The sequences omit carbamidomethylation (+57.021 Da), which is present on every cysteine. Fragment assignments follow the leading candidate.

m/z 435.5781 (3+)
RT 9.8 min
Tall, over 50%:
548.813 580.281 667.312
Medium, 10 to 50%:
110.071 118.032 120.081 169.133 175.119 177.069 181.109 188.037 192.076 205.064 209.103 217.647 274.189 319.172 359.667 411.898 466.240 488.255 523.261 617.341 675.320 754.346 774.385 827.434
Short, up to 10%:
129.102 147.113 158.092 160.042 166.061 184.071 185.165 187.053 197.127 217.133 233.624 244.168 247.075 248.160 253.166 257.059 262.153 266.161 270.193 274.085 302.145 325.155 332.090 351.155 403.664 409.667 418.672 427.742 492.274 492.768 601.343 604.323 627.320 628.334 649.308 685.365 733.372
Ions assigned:
y1 175.119
y4 488.255
y5 601.343
y7 827.434
y8²⁺ 492.274
y9²⁺ 548.813
y10²⁺ 617.341
y10³⁺ 411.898
b2 209.103
y1-NH3 158.092
b9-H2O²⁺ 492.768
a2 181.109
immonium H 110.071
Candidates:
1. AHLRPELGQQR - confident, 99%
Molecular formula: C55H93N21O16
Calculated monoisotopic mass: 1303.7109 Da
Precursor mass error: +1.2 ppm
Share of listed intensity explained: 27%
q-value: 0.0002
Species: Bos taurus

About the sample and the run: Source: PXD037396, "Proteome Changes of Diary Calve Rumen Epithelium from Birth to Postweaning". In terms of species, the sample is from Bos taurus. The sample: strain: Holstein; material: rumen epithelium. Digestion: trypsin. Fragmentation: HCD; instrument: Q Exactive HF.